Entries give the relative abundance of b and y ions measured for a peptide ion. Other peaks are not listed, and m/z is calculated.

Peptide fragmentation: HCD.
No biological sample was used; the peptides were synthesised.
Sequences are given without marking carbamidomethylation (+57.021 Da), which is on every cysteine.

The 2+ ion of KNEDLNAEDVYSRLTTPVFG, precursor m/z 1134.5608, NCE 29
223.108 ... 27 y2+
243.145 ... 9 b2+
372.188 ... 18 b3+
419.229 ... 100 y4+
487.215 ... 45 b4+
520.277 ... 27 y5+
600.299 ... 27 b5+
714.342 ... 18 b6+
785.379 ... 18 b7+
874.926 ... 18 b15++
914.421 ... 18 b8+
925.450 ... 73 b16++
973.976 ... 9 b17++
977.541 ... 27 y9+
1023.511 ... 100 b18++
1029.448 ... 27 b9+
1097.045 ... 64 b19++
1128.517 ... 18 b10+
1140.605 ... 36 y10+
1239.673 ... 27 y11+
1354.700 ... 18 y12+

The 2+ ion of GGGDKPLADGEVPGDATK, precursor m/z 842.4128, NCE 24
248.160 ... 8 y2+
287.099 ... 17 b4+
319.198 ... 22 y3+
415.194 ... 21 b5+
588.299 ... 93 y6+
625.330 ... 17 b7+
696.367 ... 13 b8+
699.367 ... 30 y14++
785.391 ... 8 y16++
811.394 ... 27 b9+
873.431 ... 35 y9+
988.458 ... 17 y10+
997.458 ... 17 b11+
1059.495 ... 22 y11+
1096.527 ... 78 b12+
1269.632 ... 100 y13+
1365.628 ... 19 b15+

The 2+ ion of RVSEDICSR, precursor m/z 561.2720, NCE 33
175.119 ... 24 y1+
256.177 ... 3 b2+
262.151 ... 6 y2+
343.209 ... 2 b3+
350.685 ... 1 b6++
422.182 ... 3 y3+
430.700 ... 1 b7++
472.251 ... 11 b4+
535.266 ... 93 y4+
587.278 ... 100 b5+
650.293 ... 13 y5+
700.362 ... 26 b6+
779.335 ... 3 y6+
860.393 ... 15 b7+
866.367 ... 24 y7+
947.425 ... 9 b8+
965.436 ... 31 y8+

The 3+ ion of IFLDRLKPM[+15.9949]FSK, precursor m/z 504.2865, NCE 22
261.160 ... 25 b2+
625.301 ... 12 y5+
625.850 ... 100 y10++
699.384 ... 75 y11++

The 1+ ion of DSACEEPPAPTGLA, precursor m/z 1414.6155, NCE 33
434.134 ... 1 b4+
458.261 ... 20 y5+
529.298 ... 3 y6+
563.177 ... 2 b5+
626.351 ... 6 y7+
692.219 ... 2 b6+
723.404 ... 100 y8+
886.325 ... 1 b8+
957.362 ... 6 b9+

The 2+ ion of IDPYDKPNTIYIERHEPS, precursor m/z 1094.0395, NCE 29
203.103 ... 4 y2+
326.171 ... 3 b3+
469.204 ... 3 y4+
489.234 ... 1 b4+
604.261 ... 5 b5+
625.305 ... 5 y5+
728.365 ... 3 y12++
732.356 ... 3 b6+
754.348 ... 4 y6+
792.412 ... 25 y13++
849.926 ... 5 y14++
867.432 ... 4 y7+
928.471 ... 1 b15++
979.984 ... 100 y16++
992.992 ... 12 b16++
1030.495 ... 12 y8+
1037.497 ... 4 y17++
1143.579 ... 3 y9+
1244.627 ... 3 y10+
1358.670 ... 1 y11+
1455.723 ... 32 y12+
1583.818 ... 3 y13+